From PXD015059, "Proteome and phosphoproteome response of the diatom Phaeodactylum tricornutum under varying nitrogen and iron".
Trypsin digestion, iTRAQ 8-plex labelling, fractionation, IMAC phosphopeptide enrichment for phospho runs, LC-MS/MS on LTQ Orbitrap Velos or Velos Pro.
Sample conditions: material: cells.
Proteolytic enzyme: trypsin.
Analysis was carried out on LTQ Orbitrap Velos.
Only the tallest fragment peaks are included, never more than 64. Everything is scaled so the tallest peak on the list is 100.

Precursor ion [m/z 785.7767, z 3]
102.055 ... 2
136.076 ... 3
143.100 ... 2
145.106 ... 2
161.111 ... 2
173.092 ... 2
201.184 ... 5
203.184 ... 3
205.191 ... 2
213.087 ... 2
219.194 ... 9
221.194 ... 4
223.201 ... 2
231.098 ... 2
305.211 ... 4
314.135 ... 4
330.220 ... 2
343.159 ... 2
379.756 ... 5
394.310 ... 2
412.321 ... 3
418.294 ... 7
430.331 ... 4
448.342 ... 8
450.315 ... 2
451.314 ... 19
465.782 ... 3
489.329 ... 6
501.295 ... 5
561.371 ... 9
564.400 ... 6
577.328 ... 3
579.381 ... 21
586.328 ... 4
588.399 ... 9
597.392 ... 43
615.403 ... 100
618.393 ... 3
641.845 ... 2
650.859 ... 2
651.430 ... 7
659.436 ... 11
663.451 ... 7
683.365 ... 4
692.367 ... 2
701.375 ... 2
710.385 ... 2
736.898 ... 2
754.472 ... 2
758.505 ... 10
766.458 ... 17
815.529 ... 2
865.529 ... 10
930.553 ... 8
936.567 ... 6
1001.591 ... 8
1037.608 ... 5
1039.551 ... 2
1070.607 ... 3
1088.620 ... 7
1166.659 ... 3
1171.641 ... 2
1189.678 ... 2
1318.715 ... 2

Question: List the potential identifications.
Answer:
* (+304.21)-IAVAVGDASTETAVDSLK(+304.21) (0.99)

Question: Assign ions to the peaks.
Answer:
- 451.314: y1
- 766.458: y4
- 659.436: b4
- 865.529: y5
- 758.505: b5
- 588.399: b3
- 1001.591: b8
- 930.553: b7
- 651.430: y3
- 418.294: b1
- 1088.620: b9
- 936.567: y6
- 489.329: b2
- 564.400: y2
- 1037.608: y7
- 305.211: tag ion
- 1070.607: b9-H2O
- 1166.659: y8
- 102.055: Imm-E
- 1171.641: b10-H2O
- 1318.715: b11
- 343.159: internal AVGD
- 1189.678: b10
- 815.529: b6

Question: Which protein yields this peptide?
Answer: Exocyst complex component Sec10-like alpha-helical bundle domain-containing protein (PHATRDRAFT_48959, B7G909), residues 675 to 692.

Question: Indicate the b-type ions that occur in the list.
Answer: b1, b2, b3, b4, b5, b6, b7, b8, b9, b10 and b11.

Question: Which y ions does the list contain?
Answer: y1, y2, y3, y4, y5, y6, y7 and y8.

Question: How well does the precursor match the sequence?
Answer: That is an error of -3.0 ppm, since the calculated m/z is 785.7791.